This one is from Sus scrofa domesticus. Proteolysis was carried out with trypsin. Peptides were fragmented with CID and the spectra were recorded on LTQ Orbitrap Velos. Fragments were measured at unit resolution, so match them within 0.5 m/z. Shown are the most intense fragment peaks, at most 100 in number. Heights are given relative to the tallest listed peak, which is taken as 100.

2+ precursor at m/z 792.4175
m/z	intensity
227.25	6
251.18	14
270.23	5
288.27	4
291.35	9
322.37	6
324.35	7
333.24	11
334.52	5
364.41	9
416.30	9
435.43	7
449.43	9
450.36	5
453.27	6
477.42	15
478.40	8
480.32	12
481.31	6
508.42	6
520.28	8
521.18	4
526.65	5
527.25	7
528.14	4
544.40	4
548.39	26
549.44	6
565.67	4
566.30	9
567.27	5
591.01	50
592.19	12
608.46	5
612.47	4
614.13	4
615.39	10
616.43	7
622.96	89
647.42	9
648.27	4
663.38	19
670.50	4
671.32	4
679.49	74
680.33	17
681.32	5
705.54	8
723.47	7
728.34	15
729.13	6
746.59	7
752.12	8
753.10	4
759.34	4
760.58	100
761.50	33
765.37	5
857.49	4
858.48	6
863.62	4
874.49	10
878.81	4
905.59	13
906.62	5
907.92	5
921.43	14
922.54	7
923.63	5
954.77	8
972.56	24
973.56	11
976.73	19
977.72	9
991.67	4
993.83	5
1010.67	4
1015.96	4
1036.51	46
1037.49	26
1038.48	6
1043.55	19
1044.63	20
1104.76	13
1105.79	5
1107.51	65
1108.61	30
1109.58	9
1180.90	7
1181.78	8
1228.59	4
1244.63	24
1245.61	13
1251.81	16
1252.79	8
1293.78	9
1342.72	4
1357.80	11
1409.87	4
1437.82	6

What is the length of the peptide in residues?
13 residues long.

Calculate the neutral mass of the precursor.
1582.820 Da, i.e. (m/z − 1.00728) × 2.

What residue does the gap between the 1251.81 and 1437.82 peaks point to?
Taking the difference yields 186.01, in agreement with tryptophan (W), residue mass 186.08.

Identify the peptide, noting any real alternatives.
LIIHADELAQM[Oxidation]WK
Estimated confidence: 99%
Runners-up: none close

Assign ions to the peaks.
y2 333.24
y3 480.32
y4 608.46
y7 921.43
y8 1036.51
y9 1107.51
y10 1244.63
y10^2+ 622.96
y11 1357.80
b2 227.25
b4 477.42
b5 548.39
b6 663.38
b8 905.59
b9 976.73
b10 1104.76
b11 1251.81
b12 1437.82
b3-H2O 322.37
a4 449.43
a5 520.28
y5 or y11^2+ 679.49
b5 iso1 549.44
b8 iso1 906.62
y7 iso1 922.54
b9 iso1 977.72
y8 iso1 1037.49
b10 iso1 1105.79
y9 iso1 1108.61
y10 iso1 1245.61
b11 iso1 1252.79

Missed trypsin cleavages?
Zero missed sites.

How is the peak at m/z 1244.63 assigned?
For m/z 1244.63, the assignment is y10: the last 10 residues (HADELAQMWK), charge 1+.

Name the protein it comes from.
Rhophilin associated tail protein 1 (ROPN1, I3LT05), residues 83 to 95.

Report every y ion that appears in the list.
y2, y3, y4, y7, y8, y9, y10 and y11.